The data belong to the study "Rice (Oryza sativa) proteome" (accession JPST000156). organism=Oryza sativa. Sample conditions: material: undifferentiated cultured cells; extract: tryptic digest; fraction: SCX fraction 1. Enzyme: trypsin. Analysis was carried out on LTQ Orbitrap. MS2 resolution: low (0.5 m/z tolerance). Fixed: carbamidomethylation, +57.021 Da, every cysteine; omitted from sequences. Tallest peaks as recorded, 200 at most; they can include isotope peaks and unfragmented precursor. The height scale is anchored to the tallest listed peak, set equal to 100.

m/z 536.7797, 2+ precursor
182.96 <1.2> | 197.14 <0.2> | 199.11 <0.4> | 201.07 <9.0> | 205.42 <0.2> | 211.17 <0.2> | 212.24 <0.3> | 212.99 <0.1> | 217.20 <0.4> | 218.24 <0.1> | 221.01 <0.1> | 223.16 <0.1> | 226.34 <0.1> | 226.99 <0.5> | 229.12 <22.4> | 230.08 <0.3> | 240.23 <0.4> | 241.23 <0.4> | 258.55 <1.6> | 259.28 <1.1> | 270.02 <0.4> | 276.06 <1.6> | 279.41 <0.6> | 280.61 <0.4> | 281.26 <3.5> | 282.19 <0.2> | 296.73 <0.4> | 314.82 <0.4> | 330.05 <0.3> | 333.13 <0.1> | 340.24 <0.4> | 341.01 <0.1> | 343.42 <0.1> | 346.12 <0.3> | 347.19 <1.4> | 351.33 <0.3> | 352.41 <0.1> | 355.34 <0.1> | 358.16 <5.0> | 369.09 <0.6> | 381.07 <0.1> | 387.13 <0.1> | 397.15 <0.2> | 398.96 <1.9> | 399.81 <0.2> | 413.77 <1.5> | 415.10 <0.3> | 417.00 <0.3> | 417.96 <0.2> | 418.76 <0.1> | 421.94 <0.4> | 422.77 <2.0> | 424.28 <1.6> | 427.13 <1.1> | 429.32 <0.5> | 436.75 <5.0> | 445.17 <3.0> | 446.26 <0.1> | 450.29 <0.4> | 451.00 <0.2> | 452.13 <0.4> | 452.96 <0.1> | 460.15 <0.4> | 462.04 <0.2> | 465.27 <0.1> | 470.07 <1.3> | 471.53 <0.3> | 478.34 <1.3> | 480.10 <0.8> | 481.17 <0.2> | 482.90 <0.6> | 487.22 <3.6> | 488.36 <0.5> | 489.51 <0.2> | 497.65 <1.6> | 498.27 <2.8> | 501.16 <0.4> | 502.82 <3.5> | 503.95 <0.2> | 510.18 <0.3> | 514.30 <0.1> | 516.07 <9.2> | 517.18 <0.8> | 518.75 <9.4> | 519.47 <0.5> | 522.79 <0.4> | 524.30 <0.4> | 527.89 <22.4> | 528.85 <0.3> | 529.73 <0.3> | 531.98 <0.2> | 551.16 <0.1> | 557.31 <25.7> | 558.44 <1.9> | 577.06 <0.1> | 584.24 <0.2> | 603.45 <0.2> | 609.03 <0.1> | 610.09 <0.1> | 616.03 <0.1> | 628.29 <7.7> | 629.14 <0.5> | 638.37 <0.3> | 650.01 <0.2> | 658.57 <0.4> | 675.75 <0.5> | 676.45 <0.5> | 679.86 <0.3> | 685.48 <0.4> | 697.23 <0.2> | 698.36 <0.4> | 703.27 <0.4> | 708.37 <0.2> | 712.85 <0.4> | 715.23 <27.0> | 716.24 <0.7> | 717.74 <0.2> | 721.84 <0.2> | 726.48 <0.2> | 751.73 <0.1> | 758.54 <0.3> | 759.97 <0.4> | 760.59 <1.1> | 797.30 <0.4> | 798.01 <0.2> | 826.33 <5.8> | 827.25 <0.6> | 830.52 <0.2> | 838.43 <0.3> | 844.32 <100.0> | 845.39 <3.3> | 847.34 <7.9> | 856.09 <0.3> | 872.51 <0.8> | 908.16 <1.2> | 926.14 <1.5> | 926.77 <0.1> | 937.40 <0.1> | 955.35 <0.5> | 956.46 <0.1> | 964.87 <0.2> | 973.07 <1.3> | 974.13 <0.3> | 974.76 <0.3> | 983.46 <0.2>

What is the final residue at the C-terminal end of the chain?
It is lysine (K).

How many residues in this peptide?
10 amino acid residues.

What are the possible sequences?
VEESAPIAEK (confidence 99%)

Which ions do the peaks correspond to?
201.07 a2; 229.12 b2; 422.77 y8²⁺; 445.17 b4; 446.26 b4+i; 487.22 y9²⁺; 498.27 b5-H2O; 516.07 b5; 517.18 b5+i; 527.89 precursor-H2O²⁺; 557.31 y5; 558.44 y5+i; 628.29 y6; 629.14 y6+i; 715.23 y7; 716.24 y7+i; 826.33 y8-H2O; 827.25 y8-H2O+i; 844.32 y8; 845.39 y8+i

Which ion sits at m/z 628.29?
The ion observed at m/z 628.29 is y6. It represents the last 6 residues (APIAEK), charge 1+.

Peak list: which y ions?
y5, y6, y7, y8 and y9.

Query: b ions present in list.
b2, b4 and b5.